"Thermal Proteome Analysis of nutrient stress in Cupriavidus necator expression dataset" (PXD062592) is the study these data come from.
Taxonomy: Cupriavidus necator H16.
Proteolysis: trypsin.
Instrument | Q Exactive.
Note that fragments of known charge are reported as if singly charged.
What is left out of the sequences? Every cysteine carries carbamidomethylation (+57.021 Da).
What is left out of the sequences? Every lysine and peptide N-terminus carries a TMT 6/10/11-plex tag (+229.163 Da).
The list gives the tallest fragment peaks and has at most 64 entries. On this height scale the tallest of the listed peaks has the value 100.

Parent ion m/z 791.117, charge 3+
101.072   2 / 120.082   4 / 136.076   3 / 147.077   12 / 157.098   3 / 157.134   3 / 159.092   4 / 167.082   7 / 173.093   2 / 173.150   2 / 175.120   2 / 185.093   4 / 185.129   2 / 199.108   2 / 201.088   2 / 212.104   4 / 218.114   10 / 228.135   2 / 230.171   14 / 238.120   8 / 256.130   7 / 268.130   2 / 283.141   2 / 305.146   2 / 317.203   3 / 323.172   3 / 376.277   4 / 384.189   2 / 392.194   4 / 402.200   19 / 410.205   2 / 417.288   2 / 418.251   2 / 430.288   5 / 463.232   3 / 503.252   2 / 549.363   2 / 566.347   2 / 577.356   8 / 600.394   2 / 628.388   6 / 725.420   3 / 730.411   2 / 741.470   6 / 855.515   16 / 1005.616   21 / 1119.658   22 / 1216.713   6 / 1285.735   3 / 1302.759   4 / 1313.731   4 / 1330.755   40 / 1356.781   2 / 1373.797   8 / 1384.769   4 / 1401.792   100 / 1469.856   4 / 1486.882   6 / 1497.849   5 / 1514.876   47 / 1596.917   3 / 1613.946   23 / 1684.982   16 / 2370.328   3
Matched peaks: y1 at 147.077 | y2 at 218.114 | y3 at 305.146 | y4 at 402.200 | y5 at 503.252 | b3++ at 417.288 | b5 at 1005.616 | b6 at 1119.658 | b7 at 1216.713 | b8 at 1330.755 | b9 at 1401.792 | b10 at 1514.876 | b11 at 1613.946 | b12 at 1684.982 | y2-NH3 at 201.088 | y4-H2O at 384.189 | b8-NH3 at 1313.731 | b9-NH3 at 1384.769 | b10-NH3 at 1497.849 | b11-NH3 at 1596.917 | a8 at 1302.759 | a9 at 1373.797 | a10 at 1486.882 | internal-VG at 157.098 | internal-AI-CO at 157.134 | internal-PS-H2O at 167.082 | internal-AT at 173.093 | internal-PS at 185.093 | internal-AI at 185.129 | internal-TP at 199.108 | internal-NP at 212.104 | internal-PSA-H2O at 238.120 | internal-PSA at 256.130 | internal-PNA at 283.141 | immonium Q at 101.072 | immonium F at 120.082 | cleaved tag at 230.171
Proposed sequence: KFVGDNPNAIVAIATPSAQ (very strong, 99%)
Intensity explained: 80%
Bonds covered: 14 of 18
From protein: ABC transporter substrate-binding protein (H16_A1399, Q0KBT6)
Protein positions: 86-104
Organism: Cupriavidus necator
Measured neutral mass: 2370.329 Da
Peptide ends: one end was not made by the enzyme
Order not fixed by the main ion series: K1-V3, G4-D5, I13-A14